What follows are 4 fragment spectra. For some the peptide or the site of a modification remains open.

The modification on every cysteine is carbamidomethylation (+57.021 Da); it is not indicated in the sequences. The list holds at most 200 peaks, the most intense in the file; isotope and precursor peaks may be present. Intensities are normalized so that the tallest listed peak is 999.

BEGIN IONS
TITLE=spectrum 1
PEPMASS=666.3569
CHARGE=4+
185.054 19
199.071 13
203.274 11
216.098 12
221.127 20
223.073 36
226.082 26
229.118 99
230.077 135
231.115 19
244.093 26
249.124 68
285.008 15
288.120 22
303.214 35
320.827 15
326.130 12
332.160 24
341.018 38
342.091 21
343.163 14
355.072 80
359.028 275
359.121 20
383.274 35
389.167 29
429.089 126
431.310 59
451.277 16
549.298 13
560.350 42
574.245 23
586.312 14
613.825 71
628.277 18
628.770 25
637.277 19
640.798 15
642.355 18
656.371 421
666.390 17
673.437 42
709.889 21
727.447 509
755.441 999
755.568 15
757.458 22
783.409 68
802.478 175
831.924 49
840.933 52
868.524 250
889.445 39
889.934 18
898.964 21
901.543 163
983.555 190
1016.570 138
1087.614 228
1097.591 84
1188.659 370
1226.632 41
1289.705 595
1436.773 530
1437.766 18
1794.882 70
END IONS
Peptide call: no confident match
Neutral mass: 2661.398 Da

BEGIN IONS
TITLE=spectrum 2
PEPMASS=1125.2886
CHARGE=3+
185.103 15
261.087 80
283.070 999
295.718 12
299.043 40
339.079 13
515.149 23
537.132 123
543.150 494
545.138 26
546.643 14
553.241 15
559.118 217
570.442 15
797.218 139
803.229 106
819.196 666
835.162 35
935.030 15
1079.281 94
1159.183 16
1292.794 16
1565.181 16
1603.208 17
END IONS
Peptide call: unknown
Neutral mass: 3372.844 Da

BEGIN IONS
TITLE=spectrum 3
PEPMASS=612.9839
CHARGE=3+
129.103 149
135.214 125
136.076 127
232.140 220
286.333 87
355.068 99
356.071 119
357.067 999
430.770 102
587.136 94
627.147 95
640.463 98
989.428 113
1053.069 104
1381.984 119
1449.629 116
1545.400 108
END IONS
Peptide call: RTANACDTVIFLKDGR, low
Neutral mass: 1835.930 Da
Annotation: 232.140 (y2), 989.428 (b9)

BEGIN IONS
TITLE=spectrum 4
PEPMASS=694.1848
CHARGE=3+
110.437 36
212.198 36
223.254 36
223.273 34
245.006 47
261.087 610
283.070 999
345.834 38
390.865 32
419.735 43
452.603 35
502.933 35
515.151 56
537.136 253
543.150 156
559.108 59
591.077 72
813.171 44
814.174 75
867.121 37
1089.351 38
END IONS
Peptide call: none found
Neutral mass: 2079.533 Da

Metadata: Sample origin: Nitrososphaera viennensis EN76. Proteins were subjected to digestion with trypsin. Spectrometer: Q Exactive Plus. Multiply charged fragments may be listed at their singly charged m/z, since the data were charge-deconvoluted.